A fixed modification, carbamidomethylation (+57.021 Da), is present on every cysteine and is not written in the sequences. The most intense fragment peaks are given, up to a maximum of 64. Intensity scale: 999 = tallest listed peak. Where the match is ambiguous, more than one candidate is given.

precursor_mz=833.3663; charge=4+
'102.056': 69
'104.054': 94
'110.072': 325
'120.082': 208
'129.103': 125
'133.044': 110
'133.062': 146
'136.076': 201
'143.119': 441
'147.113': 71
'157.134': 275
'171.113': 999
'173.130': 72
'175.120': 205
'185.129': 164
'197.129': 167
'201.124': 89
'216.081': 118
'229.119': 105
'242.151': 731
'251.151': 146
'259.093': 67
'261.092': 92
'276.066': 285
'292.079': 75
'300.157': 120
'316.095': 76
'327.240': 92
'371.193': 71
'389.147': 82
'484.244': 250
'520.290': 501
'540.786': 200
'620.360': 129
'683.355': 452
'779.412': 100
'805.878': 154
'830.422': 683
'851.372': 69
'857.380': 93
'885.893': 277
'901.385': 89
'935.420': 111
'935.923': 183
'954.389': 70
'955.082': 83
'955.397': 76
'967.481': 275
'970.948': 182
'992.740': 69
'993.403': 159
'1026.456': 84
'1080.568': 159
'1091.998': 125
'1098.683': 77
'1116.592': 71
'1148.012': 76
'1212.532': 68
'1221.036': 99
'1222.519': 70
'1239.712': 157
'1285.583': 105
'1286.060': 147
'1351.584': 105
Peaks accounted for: y1 (175.120); y4 (520.290); y5 (683.355); y6 (830.422); y7 (967.481); y7++ (484.244); y8 (1080.568); y8++ (540.786); y12++ (805.878); y13++ (885.893); y14++ (935.420); y15++ (970.948); y17++ (1091.998); b2 (171.113); b3 (242.151); y16-NH3++ (1026.456); b15-H2O++ (851.372); a2 (143.119); AL-CO internal (157.134); AL internal (185.129); LD-CO internal (201.124); LD internal (229.119); IH internal (251.151); EE internal (259.093); ME internal (261.092); DC internal (276.066); CM internal (292.079); ALD internal (300.157); AALD internal (371.193); imm E (102.056); imm M (104.054); imm H (110.072); imm F (120.082); imm C(cam) (133.044); imm Y (136.076); y14++ iso1 (935.923)
Leading candidate: VAALDCMEEKNQAVCHDYDIHFYPTFR selected as M+1, probability 40%; else VAALDCMEEKN[+0.9840]QAVCHDYDIHFYPTFR, probability 25%; else VAALDCMEEKNQ[+0.9840]AVCHDYDIHFYPTFR, probability 20%
Measured neutral mass: 3329.436 Da (M+1 peak)

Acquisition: Sampled organism(s): Homo sapiens. The proteins were cleaved with trypsin. Ion dissociation was performed by HCD.